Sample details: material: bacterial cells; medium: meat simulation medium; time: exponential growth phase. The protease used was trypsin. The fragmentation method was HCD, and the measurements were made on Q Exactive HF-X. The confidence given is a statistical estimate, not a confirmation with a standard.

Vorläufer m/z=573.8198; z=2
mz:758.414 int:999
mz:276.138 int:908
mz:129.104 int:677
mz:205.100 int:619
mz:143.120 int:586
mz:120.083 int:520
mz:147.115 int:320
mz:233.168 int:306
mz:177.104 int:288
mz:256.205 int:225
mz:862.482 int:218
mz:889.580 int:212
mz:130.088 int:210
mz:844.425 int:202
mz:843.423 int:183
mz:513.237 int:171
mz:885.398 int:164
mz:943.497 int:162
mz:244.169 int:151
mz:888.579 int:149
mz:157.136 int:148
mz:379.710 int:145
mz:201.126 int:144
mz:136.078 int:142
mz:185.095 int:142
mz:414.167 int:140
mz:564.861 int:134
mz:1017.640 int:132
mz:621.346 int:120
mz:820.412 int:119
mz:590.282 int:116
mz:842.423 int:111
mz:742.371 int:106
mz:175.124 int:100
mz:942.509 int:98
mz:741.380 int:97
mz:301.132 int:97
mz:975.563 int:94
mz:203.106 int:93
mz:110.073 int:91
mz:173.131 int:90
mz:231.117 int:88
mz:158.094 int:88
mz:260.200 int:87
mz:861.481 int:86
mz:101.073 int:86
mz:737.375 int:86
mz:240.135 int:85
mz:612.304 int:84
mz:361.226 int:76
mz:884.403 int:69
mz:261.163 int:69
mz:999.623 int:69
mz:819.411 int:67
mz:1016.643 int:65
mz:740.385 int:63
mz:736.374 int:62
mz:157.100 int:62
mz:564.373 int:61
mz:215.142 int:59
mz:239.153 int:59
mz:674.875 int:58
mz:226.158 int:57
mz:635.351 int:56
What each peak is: y1 +K (147.115) | y7 (758.414) | y7++ (379.710) | b2 +GF (205.100) | b3 +A (276.138) | y1-H2O (129.104) | y1-NH3 (130.088) | a2 (177.104) | internal PSND (414.167) | internal PSNDV (513.237) | internal PSNDVV (612.304) | immonium F (120.083)
Putative peptide: GFAIPSNDVVK
Conf.: tentative, 60%
Observed mass: 1145.625 Da